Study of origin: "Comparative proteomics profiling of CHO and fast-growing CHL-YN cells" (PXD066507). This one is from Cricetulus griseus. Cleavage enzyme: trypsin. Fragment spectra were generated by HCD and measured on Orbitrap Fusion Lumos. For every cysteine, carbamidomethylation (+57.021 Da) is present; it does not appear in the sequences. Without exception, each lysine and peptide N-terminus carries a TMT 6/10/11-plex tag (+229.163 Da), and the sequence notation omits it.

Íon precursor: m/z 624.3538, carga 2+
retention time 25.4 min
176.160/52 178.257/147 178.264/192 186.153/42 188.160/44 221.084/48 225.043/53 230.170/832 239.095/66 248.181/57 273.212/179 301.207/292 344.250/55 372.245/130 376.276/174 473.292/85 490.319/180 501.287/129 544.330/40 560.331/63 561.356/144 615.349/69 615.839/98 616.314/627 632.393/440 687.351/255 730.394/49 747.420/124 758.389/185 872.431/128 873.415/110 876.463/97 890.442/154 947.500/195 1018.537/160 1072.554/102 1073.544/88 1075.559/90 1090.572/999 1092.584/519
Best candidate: AAEDAANK (very high)
Modifications: only the fixed ones
Formula: C47[13C]8H92N12[15N]2O18
Precursor error: +0.6 ppm
Intensity explained: 60%
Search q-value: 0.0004
Protein: Laminin subunit alpha-3 isoform X2 (Lama3, A0A9J7GQA8)
Residues: 2187-2194
Taxon: Cricetulus griseus
Precursor neutral mass: 1246.693 Da
Ions assigned: 230.17 (intact tag), 273.21 (a1), 301.21 (b1), 344.25 (a2), 372.25 (b2), 376.28 (y1), 473.29 (a3), 490.32 (y2), 501.29 (b3), 544.33 (y3-NH3), 561.36 (y3), 615.35 (precursor-H2O²⁺), 615.84 (precursor-NH3²⁺), 616.31 (b4), 632.39 (y4), 687.35 (b5), 730.39 (y5-NH3), 747.42 (y5), 758.39 (b6), 872.43 (b7), 876.46 (y6), 947.50 (y7)